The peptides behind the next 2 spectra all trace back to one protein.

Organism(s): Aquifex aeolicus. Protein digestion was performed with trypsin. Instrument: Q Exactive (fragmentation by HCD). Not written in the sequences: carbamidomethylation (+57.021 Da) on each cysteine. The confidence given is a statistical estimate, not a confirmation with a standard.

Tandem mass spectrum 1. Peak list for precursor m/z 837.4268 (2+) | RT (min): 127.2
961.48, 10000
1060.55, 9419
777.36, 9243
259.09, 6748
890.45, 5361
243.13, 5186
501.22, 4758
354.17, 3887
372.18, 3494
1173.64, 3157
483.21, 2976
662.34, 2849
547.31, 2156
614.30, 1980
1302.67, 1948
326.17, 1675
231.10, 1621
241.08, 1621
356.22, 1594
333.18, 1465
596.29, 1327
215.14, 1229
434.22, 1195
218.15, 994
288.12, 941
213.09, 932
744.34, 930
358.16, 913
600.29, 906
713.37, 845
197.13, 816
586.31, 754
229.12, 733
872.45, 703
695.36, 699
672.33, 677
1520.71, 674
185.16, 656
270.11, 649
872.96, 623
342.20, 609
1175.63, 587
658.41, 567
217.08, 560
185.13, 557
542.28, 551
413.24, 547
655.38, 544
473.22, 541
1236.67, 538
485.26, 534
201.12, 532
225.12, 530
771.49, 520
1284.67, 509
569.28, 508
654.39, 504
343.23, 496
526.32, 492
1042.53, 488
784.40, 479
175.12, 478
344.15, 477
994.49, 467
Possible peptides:
1. EEIEIVAIN[Deamidated]DLTDAK	very high, 99%
Peak labels:
mz,ion
185.13,int. AI
197.13,int. LT-H2O
201.12,y2-NH3
215.14,int. LT
217.08,int. TD
218.15,y2
225.12,int. EI-H2O
229.12,int. IN[Deamidated]
231.10,a2
241.08,b2-H2O
243.13,int. EI
259.09,b2
270.11,int. TDA-H2O
288.12,int. TDA
333.18,y3
342.20,int. EIV
344.15,int. IN[Deamidated]D
354.17,b3-H2O
356.22,int. IEI
372.18,b3
413.24,int. EIVA
434.22,y4
473.22,a4
483.21,b4-H2O
485.26,int. EIEI
501.22,b4
547.31,y5
586.31,a5
596.29,b5-H2O
614.30,b5
662.34,y6
695.36,b6-H2O
713.37,b6
777.36,y7
784.40,b7
890.45,y8
961.48,y9
1042.53,y10-H2O
1060.55,y10
1173.64,y11
1284.67,y12-H2O
1302.67,y12

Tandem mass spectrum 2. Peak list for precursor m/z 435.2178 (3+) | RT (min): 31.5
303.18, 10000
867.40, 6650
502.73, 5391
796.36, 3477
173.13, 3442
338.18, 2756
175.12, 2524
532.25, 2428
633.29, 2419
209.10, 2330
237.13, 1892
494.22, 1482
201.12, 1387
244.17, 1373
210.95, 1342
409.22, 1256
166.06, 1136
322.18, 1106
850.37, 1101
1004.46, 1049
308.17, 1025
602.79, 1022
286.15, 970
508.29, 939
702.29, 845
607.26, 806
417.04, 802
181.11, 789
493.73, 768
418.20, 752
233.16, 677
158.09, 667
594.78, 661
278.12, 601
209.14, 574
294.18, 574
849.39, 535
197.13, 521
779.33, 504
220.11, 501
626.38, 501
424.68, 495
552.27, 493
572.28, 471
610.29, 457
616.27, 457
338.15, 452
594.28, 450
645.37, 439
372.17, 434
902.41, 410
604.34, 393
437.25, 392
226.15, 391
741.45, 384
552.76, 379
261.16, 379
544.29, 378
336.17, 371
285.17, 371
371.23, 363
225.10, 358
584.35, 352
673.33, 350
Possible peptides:
1. VTVHAYTNDQR	very high, 99%
Peak labels:
mz,ion
158.09,y1-NH3
173.13,a2
175.12,y1
181.11,int. HA-CO
201.12,b2
209.10,int. HA
209.14,int. VH-CO
237.13,int. VH
285.17,y2-H2O
286.15,y2-NH3
303.18,y2
308.17,int. VHA
338.18,int. TVH
372.17,int. HAY
409.22,int. TVHA
418.20,y3
437.25,b4
493.73,y8-H2O++
494.22,y8-NH3++
502.73,y8++
508.29,b5
532.25,y4
552.27,y9++
602.79,y10++
616.27,y5-NH3
633.29,y5
779.33,y6-NH3
796.36,y6
849.39,y7-H2O
850.37,y7-NH3
867.40,y7
1004.46,y8

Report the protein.
Glyceraldehyde-3-phosphate dehydrogenase (gap, O67161).

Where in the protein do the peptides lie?
EEIEIVAINDLTDAK (25-39), VTVHAYTNDQR (176-186).

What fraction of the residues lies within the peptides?
That is 26 of 342 residues, so 8%.